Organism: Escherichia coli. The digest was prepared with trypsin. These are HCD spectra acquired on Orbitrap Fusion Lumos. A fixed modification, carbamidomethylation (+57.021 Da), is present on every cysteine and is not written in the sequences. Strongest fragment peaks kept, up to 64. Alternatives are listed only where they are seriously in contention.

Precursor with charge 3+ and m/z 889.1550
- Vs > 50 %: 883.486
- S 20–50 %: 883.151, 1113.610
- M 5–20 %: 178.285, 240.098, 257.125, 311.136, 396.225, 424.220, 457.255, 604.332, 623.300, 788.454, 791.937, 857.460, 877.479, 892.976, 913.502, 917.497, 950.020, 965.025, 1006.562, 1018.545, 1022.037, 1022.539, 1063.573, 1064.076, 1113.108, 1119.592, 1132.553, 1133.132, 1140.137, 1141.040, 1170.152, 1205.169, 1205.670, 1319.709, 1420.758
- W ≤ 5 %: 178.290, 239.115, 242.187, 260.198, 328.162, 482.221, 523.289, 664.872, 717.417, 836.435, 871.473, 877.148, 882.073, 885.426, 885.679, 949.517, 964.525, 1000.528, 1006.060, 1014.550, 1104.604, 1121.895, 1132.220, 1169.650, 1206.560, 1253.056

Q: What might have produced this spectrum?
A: QQAIVDLLLNHTSLTTEALSEQLK
Confidence: high

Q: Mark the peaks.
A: {"883.49": "precursor-NH3³⁺", "883.15": "precursor-H2O³⁺", "1113.61": "y(20)²⁺ iso1", "1064.08": "y(19)²⁺ iso1", "311.14": "b(3)-NH3", "1113.11": "y(20)²⁺", "1205.67": "y(22)²⁺ iso1", "1170.15": "y(21)²⁺ iso1", "424.22": "b(4)-NH3", "1063.57": "y(19)²⁺", "1205.17": "y(22)²⁺", "1006.56": "y(18)²⁺ iso1", "604.33": "y(5)", "240.10": "b(2)-NH3", "1319.71": "y(12)", "788.45": "y(7)", "1119.59": "y(10)", "892.98": "y(16)²⁺", "917.50": "y(8)", "1420.76": "y(13)", "1018.55": "y(9)", "950.02": "y(17)²⁺ iso1", "257.13": "b(2)", "1169.65": "y(21)²⁺", "717.42": "y(6)", "1006.06": "y(18)²⁺", "523.29": "b(5)-NH3", "1104.60": "y(20)-NH3²⁺", "328.16": "b(3)", "239.12": "b(2)-H2O", "949.52": "y(17)²⁺", "664.87": "b(12)-H2O²⁺", "836.44": "y(15)²⁺", "1000.53": "y(9)-H2O", "242.19": "y(2)-H2O", "260.20": "y(2)"}

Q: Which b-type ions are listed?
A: b2 and b3.

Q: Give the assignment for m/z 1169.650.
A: m/z 1169.650 is y(21)²⁺: the last 21 residues (IVDLLLNHTSLTTEALSEQLK), charge 2+.

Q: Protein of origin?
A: L-fucose operon activator (fucR, P0ACK8), residues 6 to 29.

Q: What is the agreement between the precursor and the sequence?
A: The m/z calculates to 889.1517, so the error is +3.7 ppm.